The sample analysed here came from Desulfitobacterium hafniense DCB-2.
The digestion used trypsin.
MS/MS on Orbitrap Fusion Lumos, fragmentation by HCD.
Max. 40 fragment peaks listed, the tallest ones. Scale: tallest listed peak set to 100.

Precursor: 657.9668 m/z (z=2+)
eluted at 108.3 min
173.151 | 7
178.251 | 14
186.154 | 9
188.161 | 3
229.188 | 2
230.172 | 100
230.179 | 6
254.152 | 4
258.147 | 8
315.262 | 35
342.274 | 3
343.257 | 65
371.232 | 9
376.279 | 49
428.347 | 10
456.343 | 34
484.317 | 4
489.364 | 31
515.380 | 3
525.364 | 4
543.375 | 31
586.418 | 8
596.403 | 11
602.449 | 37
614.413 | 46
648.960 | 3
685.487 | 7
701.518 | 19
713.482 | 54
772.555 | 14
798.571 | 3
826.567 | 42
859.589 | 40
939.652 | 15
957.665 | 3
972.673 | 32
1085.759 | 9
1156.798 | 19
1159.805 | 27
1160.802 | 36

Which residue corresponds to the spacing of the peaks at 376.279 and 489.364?
Observed difference: 113.085. Matching residue: leucine or isoleucine (L/I). Residue mass: 113.084.

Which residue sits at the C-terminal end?
Lysine (K).

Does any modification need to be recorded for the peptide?
Reportable modification: yes; a TMT 6/10/11-plex tag on the N-terminus and a TMT 6/10/11-plex tag on K8.

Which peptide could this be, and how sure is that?
  (tmt)-LISAVLIK(tmt) - 99%

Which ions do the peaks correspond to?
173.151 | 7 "?"
178.251 | 14 "?"
186.154 | 9 "?"
188.161 | 3 "?"
229.188 | 2 "?"
230.172 | 100 "tag ion"
230.179 | 6 "?"
254.152 | 4 "?"
258.147 | 8 "internal SAV"
315.262 | 35 "a1"
342.274 | 3 "?"
343.257 | 65 "b1"
371.232 | 9 "internal ISAV"
376.279 | 49 "y1"
428.347 | 10 "a2"
456.343 | 34 "b2"
484.317 | 4 "?"
489.364 | 31 "y2"
515.380 | 3 "a3"
525.364 | 4 "b3-H2O"
543.375 | 31 "b3"
586.418 | 8 "a4"
596.403 | 11 "b4-H2O"
602.449 | 37 "y3"
614.413 | 46 "b4"
648.960 | 3 "precursor-H2O++"
685.487 | 7 "a5"
701.518 | 19 "y4"
713.482 | 54 "b5"
772.555 | 14 "y5"
798.571 | 3 "a6"
826.567 | 42 "b6"
859.589 | 40 "y6"
939.652 | 15 "b7"
957.665 | 3 "?"
972.673 | 32 "y7"
1085.759 | 9 "?"
1156.798 | 19 "?"
1159.805 | 27 "?"
1160.802 | 36 "?"

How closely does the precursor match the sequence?
Theoretical m/z = 657.9599, thus error = +10.5 ppm.

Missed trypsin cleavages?
No.

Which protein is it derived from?
ABC3 transporter permease C-terminal domain-containing protein (Dhaf_3474, B8FQ31), residues 214 to 221.